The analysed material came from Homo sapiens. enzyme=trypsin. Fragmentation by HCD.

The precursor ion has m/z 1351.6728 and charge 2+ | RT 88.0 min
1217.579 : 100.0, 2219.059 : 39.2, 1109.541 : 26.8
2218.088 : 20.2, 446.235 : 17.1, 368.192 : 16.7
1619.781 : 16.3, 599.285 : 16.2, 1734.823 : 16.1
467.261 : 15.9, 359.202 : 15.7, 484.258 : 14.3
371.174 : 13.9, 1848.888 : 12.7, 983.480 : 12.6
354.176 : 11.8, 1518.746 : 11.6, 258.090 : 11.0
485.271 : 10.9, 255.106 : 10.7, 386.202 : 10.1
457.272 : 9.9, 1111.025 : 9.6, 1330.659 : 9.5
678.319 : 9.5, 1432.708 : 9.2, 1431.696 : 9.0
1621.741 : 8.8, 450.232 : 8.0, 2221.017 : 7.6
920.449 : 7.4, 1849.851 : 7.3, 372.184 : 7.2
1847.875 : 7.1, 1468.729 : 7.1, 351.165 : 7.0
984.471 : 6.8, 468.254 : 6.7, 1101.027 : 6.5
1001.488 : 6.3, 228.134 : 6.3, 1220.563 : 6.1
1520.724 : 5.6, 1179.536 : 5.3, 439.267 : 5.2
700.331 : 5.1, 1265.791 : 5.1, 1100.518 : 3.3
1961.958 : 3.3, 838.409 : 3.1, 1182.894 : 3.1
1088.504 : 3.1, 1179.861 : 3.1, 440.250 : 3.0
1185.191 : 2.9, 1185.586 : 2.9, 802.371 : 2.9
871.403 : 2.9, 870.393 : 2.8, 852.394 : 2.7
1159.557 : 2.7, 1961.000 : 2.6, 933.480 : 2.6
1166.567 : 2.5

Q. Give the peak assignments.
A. 359.20 y3+ +PSR | 446.24 y4+ +S | 678.32 y6+ +TM | 920.45 y8+ +EL | 1217.58 y11+ +PAE | 1330.66 y12+ +I | 1431.70 y13+ +T | 1518.75 y14+ +S | 1619.78 y15+ +T | 1734.82 y16+ +D | 1847.88 y17+ +L | 1961.00 y18+ +L | 2218.09 y20+ +PC(+57.02) | 1109.54 y20++ | 228.13 b2+ +LN | 386.20 b4+ +GT | 485.27 b5+ +V | 1100.52 y20-H2O++ | 1101.03 y20-NH3++ | 368.19 b4-H2O+ | 467.26 b5-H2O+ | 468.25 b5-NH3+ | 838.41 b8-NH3+ | 1166.57 b11-H2O+ | 1468.73 b14-NH3+ | 258.09 int(PC(+57.02)) | 371.17 int(PC(+57.02)L) | 372.18 int(NGTV) | 484.26 int(PC(+57.02)LL) | 599.29 int(PC(+57.02)LLD) | 700.33 int(PC(+57.02)LLDT) | 1432.71 y13+ isotope | 1848.89 y17+ isotope

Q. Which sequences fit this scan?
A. LNGTVPC(+57.02)LLDTSTIPAEELTMSPSR
Certainty: 0.99